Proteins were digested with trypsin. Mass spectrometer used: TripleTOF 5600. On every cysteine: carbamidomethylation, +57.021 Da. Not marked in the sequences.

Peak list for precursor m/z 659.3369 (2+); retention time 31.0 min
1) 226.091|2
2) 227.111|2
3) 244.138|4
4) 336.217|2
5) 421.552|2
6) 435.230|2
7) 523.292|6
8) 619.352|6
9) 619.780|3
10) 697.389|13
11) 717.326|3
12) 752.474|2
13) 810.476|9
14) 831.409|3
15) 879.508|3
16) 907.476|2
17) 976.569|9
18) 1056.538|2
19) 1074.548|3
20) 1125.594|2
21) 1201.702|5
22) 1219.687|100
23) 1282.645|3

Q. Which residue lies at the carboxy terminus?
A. It is arginine (R).

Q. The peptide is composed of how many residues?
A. Peptide length = 11 residues.

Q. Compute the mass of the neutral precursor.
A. Using (m/z − 1.00728) × 2, the mass is 1316.659 Da.

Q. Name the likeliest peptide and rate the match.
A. SRPS(+79.97)LPLPQSR (very high)

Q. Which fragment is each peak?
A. 697.389 [y6]; 810.476 [y7]; 976.569 [y9-H3PO4]; 523.292 [b5-H3PO4]; 244.138 [b2]; 831.409 [b7]; 879.508 [y8-H3PO4]; 1074.548 [y9]; 227.111 [b2-NH3]; 1056.538 [b9]

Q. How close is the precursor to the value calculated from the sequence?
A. Since the calculated m/z is 659.3374, the error works out to -0.7 ppm.

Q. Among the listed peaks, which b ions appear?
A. b2, b7 and b9.

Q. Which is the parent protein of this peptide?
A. Fructose-1,6-bisphosphatase 1 (Fbp1, P19112, Rattus norvegicus), residues 339 to 349.